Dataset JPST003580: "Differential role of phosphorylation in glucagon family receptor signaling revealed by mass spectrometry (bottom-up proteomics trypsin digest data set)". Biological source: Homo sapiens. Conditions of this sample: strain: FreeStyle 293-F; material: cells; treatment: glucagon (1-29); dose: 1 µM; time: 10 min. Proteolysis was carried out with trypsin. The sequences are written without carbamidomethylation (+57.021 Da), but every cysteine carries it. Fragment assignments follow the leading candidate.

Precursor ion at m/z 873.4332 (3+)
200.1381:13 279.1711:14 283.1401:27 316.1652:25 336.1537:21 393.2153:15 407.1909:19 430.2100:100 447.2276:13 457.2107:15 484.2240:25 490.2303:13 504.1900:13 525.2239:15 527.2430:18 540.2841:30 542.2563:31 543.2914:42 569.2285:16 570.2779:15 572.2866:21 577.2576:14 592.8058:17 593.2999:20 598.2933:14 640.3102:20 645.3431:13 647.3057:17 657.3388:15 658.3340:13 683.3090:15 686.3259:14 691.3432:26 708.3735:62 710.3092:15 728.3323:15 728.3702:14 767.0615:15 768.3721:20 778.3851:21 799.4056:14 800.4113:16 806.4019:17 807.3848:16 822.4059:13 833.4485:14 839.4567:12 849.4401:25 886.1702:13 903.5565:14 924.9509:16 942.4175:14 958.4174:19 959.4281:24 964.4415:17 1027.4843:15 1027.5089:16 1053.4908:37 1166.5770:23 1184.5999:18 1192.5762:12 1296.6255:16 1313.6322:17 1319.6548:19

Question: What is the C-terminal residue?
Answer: F = phenylalanine.

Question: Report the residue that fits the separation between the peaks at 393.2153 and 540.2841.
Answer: The interval measures 147.0688 and matches phenylalanine (F), residue mass 147.0684.

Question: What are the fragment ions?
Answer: 279.1711 is y2 | 283.1401 is internal ANP | 316.1652 is internal PAF | 336.1537 is b3 | 393.2153 is y3 | 407.1909 is b4 | 430.2100 is internal NPAF | 490.2303 is b5-H2O | 540.2841 is y4 | 543.2914 is internal PAFNL | 577.2576 is b6-H2O | 691.3432 is y6-NH3 | 708.3735 is y6 | 710.3092 is b7 | 822.4059 is y7 | 958.4174 is b9 | 1053.4908 is b10-H2O | 1166.5770 is b11-H2O | 1184.5999 is b11 | 1192.5762 is y11 | 1313.6322 is b12

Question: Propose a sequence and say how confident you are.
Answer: ATYATSDFTLLELNNAANPAFNLF
Confidence: 0.99

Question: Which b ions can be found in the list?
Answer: b3, b4, b7, b9, b11 and b12.